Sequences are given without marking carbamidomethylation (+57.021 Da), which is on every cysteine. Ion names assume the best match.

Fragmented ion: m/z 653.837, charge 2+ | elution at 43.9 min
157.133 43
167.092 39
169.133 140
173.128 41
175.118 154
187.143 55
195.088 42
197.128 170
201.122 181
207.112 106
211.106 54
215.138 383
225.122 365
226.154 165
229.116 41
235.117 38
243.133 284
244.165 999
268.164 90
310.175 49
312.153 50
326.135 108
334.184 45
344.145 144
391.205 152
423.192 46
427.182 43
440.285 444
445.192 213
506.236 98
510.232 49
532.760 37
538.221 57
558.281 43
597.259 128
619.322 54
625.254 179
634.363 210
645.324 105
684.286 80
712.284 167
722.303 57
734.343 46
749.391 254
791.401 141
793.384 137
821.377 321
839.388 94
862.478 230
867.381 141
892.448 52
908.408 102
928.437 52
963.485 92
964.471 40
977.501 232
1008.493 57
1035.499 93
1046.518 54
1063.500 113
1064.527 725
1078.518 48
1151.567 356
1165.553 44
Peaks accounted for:
- y2, 244.17
- y4, 440.29
- y6, 634.36
- y7, 749.39
- y8, 862.48
- y9, 977.50
- y10, 1064.53
- y11, 1151.57
- b2, 243.13
- b4, 445.19
- b5, 558.28
- b8, 867.38
- b10, 1063.50
- y2-H2O, 226.15
- y10-H2O, 1046.52
- b2-H2O, 225.12
- b3-H2O, 312.15
- b4-H2O, 427.18
- a2, 215.14
- a8, 839.39
- precursor-NH3^2+, 645.32
- int(GH-CO), 167.09
- int(PV-CO), 169.13
- int(GH), 195.09
- int(PV), 197.13
- int(DL-CO), 201.12
- int(DL), 229.12
- int(HP), 235.12
- int(HPV), 334.18
- int(DLD), 344.15
- int(GHPV), 391.21
Leading candidate: [Acetyl]-ISSDLDGHPVPK
Confidence in the match: 0.99
Modifications: acetylation on the N-terminus; Molecular formula: C57H91N15O20; Calculated monoisotopic mass: 1305.6565 Da; Cleavages seen: 8 of 11; Taxon: Homo sapiens; Neutral mass: 1305.659 Da

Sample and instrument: Species sampled: Homo sapiens. Experimental condition: material: monocyte culture supernatant (secretome); method: SDS-PAGE in-gel digest, nanoLC-MS/MS Q Exactive HCD, label-free. Enzyme: trypsin. Which fragmentation method? HCD.